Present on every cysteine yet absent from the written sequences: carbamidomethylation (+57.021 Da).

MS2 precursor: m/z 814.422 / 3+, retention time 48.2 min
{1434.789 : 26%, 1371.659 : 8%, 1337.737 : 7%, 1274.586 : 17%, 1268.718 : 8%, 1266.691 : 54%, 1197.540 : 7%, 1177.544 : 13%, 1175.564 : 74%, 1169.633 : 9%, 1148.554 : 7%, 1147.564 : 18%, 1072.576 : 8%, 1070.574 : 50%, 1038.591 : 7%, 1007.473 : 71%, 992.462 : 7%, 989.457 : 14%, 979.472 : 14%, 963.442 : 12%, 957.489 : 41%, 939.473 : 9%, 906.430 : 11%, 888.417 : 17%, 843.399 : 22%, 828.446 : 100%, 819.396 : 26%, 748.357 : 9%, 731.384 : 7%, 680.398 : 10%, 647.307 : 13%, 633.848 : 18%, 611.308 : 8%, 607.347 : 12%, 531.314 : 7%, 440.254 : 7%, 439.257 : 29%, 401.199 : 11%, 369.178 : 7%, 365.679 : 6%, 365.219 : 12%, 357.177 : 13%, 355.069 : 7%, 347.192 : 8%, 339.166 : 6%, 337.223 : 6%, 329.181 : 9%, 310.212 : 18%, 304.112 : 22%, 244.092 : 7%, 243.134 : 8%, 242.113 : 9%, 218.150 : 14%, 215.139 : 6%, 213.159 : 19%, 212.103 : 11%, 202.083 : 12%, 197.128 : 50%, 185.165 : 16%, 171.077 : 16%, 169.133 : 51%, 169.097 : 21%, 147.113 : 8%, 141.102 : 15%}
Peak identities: y1 (147.113); y2 (218.150); y3 (347.192); y5 (531.314); y7 (731.384); y8 (828.446); y9 (957.489); y10 (1070.574); y11 (1169.633); y12 (1266.691); y12++ (633.848); y13 (1337.737); y14 (1434.789); b6 (647.307); b7 (748.357); b8 (819.396); b9 (906.430); b10 (1007.473); b12 (1175.564); y3-H2O (329.181); y9-H2O (939.473); b7-H2O++ (365.679); b8-H2O++ (401.199); b9-H2O (888.417); b10-H2O (989.457); a12 (1147.564); internal PA-CO (141.102); internal PA (169.097); internal PV-CO (169.133); internal VI-CO (185.165); internal PV (197.128); internal VI (213.159); internal IE-CO (215.139); internal IE (243.134); internal PVI (310.212); internal ASTP (357.177); internal PAPV (365.219); internal PAEA (369.178); internal PVIE (439.257); internal PAPVIE (607.347)
Peptide call: RSSTSQTASTPAPVIEPAEAIEAK [0.99]
PTMs: none | Elemental formula: C103H173N29O39 | Calculated mass: 2440.2445 Da | Backbone bonds with an ion: 16 of 23 | Source protein: Nucleoprotein TPR (TPR, A0AAA9T4R9) | Location: 720-743 | Organism: Bos taurus | Residues whose order the peaks leave open: R1-Q6, A18-E19, A20-I21

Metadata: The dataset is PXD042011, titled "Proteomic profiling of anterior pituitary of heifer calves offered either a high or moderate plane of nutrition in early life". Sample origin: Bos taurus. Protease for the digest: trypsin. Setup: Q Exactive HF, HCD.